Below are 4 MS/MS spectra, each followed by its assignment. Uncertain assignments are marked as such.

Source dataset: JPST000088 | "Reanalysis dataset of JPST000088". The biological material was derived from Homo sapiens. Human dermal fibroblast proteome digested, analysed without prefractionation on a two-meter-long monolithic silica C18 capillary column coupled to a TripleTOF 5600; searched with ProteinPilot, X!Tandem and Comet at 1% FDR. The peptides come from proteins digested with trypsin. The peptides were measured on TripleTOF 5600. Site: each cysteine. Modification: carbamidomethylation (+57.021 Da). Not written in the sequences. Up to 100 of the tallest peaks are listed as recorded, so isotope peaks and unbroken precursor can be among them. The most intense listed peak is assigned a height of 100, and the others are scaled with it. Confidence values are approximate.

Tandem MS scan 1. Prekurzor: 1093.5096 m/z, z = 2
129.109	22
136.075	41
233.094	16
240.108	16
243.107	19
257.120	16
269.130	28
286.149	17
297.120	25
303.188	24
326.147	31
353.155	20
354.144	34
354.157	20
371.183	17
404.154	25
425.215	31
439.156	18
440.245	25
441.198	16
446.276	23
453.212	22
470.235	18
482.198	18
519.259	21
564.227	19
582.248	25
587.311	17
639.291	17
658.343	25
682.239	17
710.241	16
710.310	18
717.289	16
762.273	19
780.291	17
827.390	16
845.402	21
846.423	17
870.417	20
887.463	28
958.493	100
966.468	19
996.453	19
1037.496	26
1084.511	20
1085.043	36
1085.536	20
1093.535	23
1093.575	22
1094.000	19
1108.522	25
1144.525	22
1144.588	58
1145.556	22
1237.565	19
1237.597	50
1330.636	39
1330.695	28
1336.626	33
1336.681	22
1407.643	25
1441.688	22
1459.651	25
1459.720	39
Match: QGAGGVEGAEWWATQAFHQR, probability 90%
Modifications: none; Molecular formula: C97H136N30O29; Theoretical neutral mass: 2185.0089 Da; Error: -2.0 ppm; Organism: Homo sapiens; Observed mass: 2185.005 Da
Ions assigned: y3 440.245, y4 587.311, y5 658.343, y7 887.463, y8 958.493, y9 1144.588, y10 1330.636, y11 1459.720, b3 257.120, b6 470.235, y2-17 286.149, y7-17 870.417, y11-18 1441.688, b4-17 297.120, b5-18 353.155, b5-17 354.144, b6-17 453.212, b7-17 582.248, b9-17 710.310, precursor-18^2+ 1084.511

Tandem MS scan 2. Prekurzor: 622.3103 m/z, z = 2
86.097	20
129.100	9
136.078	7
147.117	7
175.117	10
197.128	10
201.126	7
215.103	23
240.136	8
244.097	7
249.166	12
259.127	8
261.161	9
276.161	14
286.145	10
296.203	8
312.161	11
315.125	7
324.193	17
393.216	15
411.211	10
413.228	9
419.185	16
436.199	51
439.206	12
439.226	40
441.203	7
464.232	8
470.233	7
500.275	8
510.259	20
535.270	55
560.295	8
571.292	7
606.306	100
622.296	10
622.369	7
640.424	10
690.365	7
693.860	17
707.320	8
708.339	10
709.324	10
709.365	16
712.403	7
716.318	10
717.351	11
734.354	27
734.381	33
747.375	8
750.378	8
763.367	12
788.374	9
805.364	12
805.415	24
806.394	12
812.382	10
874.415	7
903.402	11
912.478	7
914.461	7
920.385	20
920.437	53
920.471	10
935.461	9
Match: [Gln->pyro-Glu]-QIVDAQAVCTR, probability 99%
Modifications: cyclisation to pyroglutamate on the N-terminus; Molecular formula: C51H86N16O18S; Theoretical neutral mass: 1242.6027 Da; Error: +2.7 ppm; Organism: Homo sapiens; Observed mass: 1242.606 Da
Ions assigned: y1 175.117, y3 436.199, y4 535.270, y5 606.306, y6 734.354, y7 805.415, y8 920.437, b3 324.193, b4 439.226, b5 510.259, b7 709.365, y6-17 717.351, y7-17 788.374, y8-17 903.402, a2 197.128, a3 296.203, internal VD 215.103, immonium L/I 86.097

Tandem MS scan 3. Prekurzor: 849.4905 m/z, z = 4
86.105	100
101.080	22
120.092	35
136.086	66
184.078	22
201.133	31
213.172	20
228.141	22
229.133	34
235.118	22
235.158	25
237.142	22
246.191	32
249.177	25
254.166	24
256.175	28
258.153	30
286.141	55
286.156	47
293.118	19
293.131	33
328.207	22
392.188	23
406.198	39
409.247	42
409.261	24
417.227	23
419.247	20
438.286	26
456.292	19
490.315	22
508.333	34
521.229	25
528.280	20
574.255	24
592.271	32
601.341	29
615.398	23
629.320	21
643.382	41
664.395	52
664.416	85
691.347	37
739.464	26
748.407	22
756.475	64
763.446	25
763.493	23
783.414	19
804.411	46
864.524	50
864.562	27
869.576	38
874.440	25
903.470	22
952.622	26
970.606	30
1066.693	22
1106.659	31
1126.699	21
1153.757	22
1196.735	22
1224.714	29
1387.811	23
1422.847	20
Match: VADLYELVQYAGNIIPRLYLLITVGVVYVK, probability 60%
Observed mass: 3393.933 Da
Ions assigned: y3 409.247, y6 664.395, y8 864.524, b3 286.141, b7 804.411, b8 903.470

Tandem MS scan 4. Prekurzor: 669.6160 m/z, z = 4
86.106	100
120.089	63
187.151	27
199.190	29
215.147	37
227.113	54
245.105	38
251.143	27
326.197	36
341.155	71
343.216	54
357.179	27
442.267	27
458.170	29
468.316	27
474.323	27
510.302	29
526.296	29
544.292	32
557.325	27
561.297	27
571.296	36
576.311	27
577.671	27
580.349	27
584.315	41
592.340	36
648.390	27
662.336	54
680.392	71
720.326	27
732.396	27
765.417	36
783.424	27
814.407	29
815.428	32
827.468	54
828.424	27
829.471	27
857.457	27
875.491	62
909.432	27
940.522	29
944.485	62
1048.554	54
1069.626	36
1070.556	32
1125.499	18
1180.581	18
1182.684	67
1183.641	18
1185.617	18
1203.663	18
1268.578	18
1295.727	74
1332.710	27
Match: AALDSINELPENILLELFTHVPAR, probability 90%
Modifications: none; Molecular formula: C121H195N31O37; Theoretical neutral mass: 2674.4330 Da; Error: +0.7 ppm; Organism: Homo sapiens; Observed mass: 2674.435 Da
Ions assigned: y3 343.216, y6 680.392, y7 827.468, y10 1182.684, y11^2+ 648.390, b8 814.407, y9-18^2+ 526.296